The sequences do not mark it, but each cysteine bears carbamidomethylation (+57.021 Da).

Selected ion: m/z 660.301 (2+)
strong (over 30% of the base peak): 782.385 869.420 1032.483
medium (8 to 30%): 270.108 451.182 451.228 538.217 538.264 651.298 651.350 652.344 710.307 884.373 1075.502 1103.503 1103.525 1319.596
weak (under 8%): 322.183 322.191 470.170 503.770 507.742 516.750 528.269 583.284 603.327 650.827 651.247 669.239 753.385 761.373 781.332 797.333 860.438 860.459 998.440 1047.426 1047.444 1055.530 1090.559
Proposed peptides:
1. DTAYSMLSEFR, 0.99
Modifications: none | Molecular formula: C57H86N14O20S | Calculated mass: 1318.5864 Da | Share of listed intensity explained: 69% | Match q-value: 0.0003 | Observed mass: 1318.587 Da
Peak labels: 270.11: b3-18, 322.19: y2, 451.18: b4, 451.23: y3, 507.74: y8-18^2, 516.75: y8^2, 538.22: b5, 538.26: y4, 651.25: b6-18, 651.30: precursor-18^2, 651.35: y5, 782.39: y6, 869.42: y7, 1032.48: y8, 1103.53: y9, 1319.60: precursor

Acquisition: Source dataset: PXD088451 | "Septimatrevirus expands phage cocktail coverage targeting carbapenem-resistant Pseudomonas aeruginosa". Protease for the digest: trypsin. What were the spectra measured on? timsTOF HT.